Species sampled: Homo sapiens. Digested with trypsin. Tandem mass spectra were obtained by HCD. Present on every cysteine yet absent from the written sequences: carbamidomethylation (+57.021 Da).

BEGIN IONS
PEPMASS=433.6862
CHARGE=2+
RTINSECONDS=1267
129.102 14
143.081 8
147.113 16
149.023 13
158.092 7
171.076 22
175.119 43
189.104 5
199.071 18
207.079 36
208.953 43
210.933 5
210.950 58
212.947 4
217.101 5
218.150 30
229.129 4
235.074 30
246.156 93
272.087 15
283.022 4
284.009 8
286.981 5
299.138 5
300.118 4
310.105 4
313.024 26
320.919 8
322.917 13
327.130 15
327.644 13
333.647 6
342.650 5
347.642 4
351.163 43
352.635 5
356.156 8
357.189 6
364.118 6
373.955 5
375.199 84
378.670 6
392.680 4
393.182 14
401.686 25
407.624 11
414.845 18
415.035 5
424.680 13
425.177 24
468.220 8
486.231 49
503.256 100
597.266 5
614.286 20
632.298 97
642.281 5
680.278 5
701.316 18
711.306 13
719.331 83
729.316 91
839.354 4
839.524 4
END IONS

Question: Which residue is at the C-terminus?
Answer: R, arginine.

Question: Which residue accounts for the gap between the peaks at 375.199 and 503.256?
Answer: The interval measures 128.057 and matches glutamine (Q), residue mass 128.059.

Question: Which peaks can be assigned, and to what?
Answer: 158.092 [y1-NH3] | 171.076 [b2-CH4SO] | 175.119 [y1] | 207.079 [a2] | 229.129 [y2-NH3] | 235.074 [b2] | 246.156 [y2] | 300.118 [b3-CH4SO] | 351.163 [y6-H2O++] | 357.189 [y3-H2O] | 364.118 [b3] | 375.199 [y3] | 401.686 [parent-CH4SO++] | 424.680 [parent-H2O++] | 425.177 [parent-NH3++] | 486.231 [y4-NH3] | 503.256 [y4] | 614.286 [y5-H2O] | 632.298 [y5] | 701.316 [y6-H2O] | 719.331 [y6]

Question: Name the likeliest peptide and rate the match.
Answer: M(+15.99)SEQEAR
Confidence: 0.99

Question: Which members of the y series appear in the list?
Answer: y1, y2, y3, y4, y5 and y6.

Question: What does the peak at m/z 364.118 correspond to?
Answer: m/z: 364.118 | Ion: b3 | Description: the first 3 residues (MSE), charge 1+

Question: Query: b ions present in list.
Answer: b2 and b3.